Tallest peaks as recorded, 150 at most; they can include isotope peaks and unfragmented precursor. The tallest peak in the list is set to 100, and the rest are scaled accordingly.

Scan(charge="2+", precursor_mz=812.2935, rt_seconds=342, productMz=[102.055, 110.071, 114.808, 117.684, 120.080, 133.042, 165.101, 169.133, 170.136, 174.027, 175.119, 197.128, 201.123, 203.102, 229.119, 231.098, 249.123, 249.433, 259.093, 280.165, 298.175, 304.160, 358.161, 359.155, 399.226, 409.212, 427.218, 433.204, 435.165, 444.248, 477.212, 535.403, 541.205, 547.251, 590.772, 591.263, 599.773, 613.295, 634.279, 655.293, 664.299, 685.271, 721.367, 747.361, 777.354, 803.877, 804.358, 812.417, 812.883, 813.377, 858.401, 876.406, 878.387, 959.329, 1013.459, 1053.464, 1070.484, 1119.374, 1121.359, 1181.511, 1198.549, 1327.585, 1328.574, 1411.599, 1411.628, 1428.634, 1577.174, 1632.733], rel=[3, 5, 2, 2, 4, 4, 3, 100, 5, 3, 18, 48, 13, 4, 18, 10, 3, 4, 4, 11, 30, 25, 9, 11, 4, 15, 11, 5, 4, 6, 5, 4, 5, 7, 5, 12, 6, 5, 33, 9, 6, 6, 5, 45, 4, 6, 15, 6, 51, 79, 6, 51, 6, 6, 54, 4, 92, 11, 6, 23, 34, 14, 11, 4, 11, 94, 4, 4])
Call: VEEFC[Carbamidomethyl]C[Carbamidomethyl]EEC[Carbamidomethyl]M[Oxidation]SK (90%)
Theoretical neutral mass: 1622.5721 Da
Precursor mass error: +0.2 ppm
Backbone bonds with an ion: 4 of 11
Precursor neutral mass: 1622.572 Da
Residues whose order the peaks leave open: V1-E2, F4-C5, C6-E8, C9-K12
Fragment annotation: 541.205 [y4], 959.329 [y7], 229.119 [b2], 358.161 [b3], 477.212 [y4-CH4SO], 201.123 [a2], 102.055 [immonium E], 120.080 [immonium F], 133.042 [immonium C(cam)]

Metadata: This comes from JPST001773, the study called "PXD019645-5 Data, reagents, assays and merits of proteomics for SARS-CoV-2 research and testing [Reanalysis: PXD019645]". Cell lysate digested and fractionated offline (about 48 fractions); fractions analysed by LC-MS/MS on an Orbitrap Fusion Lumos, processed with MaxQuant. The proteins had been digested by trypsin. Measured on Orbitrap Fusion Lumos.